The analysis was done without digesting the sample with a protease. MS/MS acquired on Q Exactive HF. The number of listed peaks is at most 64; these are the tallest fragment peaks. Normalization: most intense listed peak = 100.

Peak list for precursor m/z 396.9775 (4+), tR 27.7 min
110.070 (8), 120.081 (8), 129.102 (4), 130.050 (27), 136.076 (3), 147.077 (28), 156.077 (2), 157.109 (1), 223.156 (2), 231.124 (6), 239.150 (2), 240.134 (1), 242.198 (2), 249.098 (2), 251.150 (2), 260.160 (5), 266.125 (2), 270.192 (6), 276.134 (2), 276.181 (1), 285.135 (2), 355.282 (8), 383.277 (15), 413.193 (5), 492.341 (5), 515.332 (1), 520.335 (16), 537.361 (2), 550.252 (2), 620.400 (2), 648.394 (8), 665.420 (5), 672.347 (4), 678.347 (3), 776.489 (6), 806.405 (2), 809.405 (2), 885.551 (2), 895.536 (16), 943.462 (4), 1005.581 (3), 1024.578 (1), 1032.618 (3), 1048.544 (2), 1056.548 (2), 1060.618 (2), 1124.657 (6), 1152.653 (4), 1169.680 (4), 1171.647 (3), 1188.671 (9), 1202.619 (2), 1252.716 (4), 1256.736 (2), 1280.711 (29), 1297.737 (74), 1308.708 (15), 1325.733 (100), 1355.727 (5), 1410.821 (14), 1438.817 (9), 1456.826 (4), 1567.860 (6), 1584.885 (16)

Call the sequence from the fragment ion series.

The precursor m/z of 396.9775 at charge 4+ translates to a neutral mass of 1583.881 Da.

Stepping through the y ions from the C-terminus, beginning from water plus a proton (19.018):
y1 147.077: +128.059 = Q
y2 260.160: +113.083 = L/I
y 672.347: +412.187 = a stretch that the mass alone does not identify
y 809.405: +137.058 = H
y 1202.619: +393.214 = a stretch that the mass alone does not identify
Between the last y ion and the whole peptide (MH+): 382.27 = a stretch that the mass alone does not identify

b series, read from the N-terminus, starting from a proton (1.007):
b2 270.192: +269.185 = a gap that fits L/I + R (order open)
b3 383.277: +113.085 = L/I
b4 520.335: +137.058 = H
b5 648.394: +128.059 = Q
b6 776.489: +128.095 = K
b8 1060.618: +284.129 = a gap that fits F + H (order open)
b9 1188.671: +128.053 = Q
b10 1325.733: +137.062 = H
b11 1438.817: +113.084 = L/I
Interval from the last b ion to the full peptide (MH+ less H2O): 128.06 = Q

From b 1060.618, y 672.347 and the neutral mass: 147.07 = F

Result: (269.185 Da)LHQKHFQHLQ, incomplete where a mass is shown. Leu and Ile weigh the same, so both are written L.

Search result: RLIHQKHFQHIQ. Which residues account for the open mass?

269.185 Da is RL, whose residues add up to 269.185.
The peptide's calculated mass is 1583.880 Da.

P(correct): 0.99
Marked peaks:
  110.07 imm H
  120.08 imm F
  130.05 y1-NH3
  147.08 y1
  223.16 int. IH-CO
  242.20 a2
  251.15 int. IH
  260.16 y2
  266.13 int. HQ
  270.19 b2
  276.13 int. FQ
  285.14 int. HF
  355.28 a3
  383.28 b3
  413.19 int. HFQ
  492.34 a4
  520.34 b4
  550.25 int. HFQH
  620.40 a5
  648.39 b5
  672.35 y5
  776.49 b6
  809.41 y6
  895.54 b7-H2O
  1032.62 a8
  1060.62 b8
  1171.65 b9-NH3
  1188.67 b9
  1202.62 y9
  1297.74 a10
  1308.71 b10-NH3
  1325.73 b10
  1410.82 a11
  1438.82 b11
  1584.89 parent